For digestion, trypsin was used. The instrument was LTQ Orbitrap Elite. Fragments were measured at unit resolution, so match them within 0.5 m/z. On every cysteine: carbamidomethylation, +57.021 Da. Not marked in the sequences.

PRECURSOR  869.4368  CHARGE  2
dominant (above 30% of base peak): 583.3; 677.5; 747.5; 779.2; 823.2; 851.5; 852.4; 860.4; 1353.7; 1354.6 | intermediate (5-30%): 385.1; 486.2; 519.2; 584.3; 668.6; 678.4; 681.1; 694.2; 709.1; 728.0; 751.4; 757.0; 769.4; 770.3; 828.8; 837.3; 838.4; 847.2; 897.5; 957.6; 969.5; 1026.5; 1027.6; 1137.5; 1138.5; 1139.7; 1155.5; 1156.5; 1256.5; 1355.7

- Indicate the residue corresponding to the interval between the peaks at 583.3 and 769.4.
  The residue mass of tryptophan (W) is 186.1, which matches the gap of 186.1.

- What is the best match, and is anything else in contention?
  LLGTPTEEQWPSM[+15.9949]TK[+4.0251] (prob. 0.99)

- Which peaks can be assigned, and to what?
  b4 385.1, y4 486.2, y5 583.3, y5 iso1 584.3, y11-H2O++ 668.6, y11++ 677.5, b7-H2O 694.2, y12++ 728.0, y13-H2O++ 747.5, y6-H2O 751.4, y6 769.4, y6 iso1 770.3, precursor-H2O++ 860.4, y7 897.5, b9 969.5, y8 1026.5, y8 iso1 1027.6, b10-H2O or y9-H2O 1137.5, y9 or b10 1155.5, y10 1256.5, y11 1353.7, y11 iso1 1354.6

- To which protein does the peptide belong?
  Cyclin-dependent kinase 5 (CDK5, Q00535), residues 218 to 232.

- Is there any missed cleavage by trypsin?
  No missed sites.

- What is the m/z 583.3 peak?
  Assignment for m/z 583.3: y5, i.e. the last 5 residues (PSMTK), charge 1+.

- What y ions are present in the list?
  y4, y5, y6, y7, y8, y10, y11 and y12.